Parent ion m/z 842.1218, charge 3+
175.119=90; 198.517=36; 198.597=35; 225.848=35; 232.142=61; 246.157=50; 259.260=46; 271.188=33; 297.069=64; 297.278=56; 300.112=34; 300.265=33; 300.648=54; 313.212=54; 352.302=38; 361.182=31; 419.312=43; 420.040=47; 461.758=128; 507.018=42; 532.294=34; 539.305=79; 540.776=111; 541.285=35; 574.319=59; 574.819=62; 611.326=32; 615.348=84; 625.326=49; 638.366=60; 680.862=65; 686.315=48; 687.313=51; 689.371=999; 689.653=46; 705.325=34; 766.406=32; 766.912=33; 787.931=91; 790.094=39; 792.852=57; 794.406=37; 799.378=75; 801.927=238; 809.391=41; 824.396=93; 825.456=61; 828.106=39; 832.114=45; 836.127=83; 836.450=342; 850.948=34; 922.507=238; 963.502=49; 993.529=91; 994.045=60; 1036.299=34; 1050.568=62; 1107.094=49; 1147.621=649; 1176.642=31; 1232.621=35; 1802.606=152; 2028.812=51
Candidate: RRPEPAGGGNVSAKPGAPPQPAVSAR
Confidence: very likely
Modifications: none
Elemental formula: C107H178N38O33
Theoretical neutral mass: 2523.3419 Da
Precursor error: +0.7 ppm
Intensity explained: 61%
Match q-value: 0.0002
Protein: Uncharacterized protein C1orf122 (C1orf122, Q6ZSJ8)
Precursor neutral mass: 2523.344 Da
Residues whose order the peaks leave open: P3-E4, P5-A13, P19-S24
Annotated peaks:
m/z 175.119: y1
m/z 246.157: y2
m/z 313.212: b2
m/z 461.758: y9(2+)
m/z 539.305: b4
m/z 574.319: y12(2+)
m/z 574.819: y12(2+) isotope
m/z 625.326: b13(2+)
m/z 638.366: y13(2+)
m/z 680.862: b14-17(2+)
m/z 689.371: b14(2+)
m/z 766.406: b16(2+)
m/z 766.912: b16(2+) isotope
m/z 801.927: b17(2+)
m/z 825.456: y8
m/z 836.127: p-18(3+)
m/z 836.450: p-17(3+)
m/z 922.507: y9
m/z 1050.568: y11
m/z 1147.621: y12
m/z 1232.621: b13-17

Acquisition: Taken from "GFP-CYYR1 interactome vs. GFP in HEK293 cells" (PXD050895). The sample comes from Homo sapiens. Experimental condition: strain: HEK293; material: cell lysate; extract: GFP-Trap affinity pull-down. Digestion was done with trypsin. Note that the data were acquired on Q Exactive HF-X with HCD fragmentation.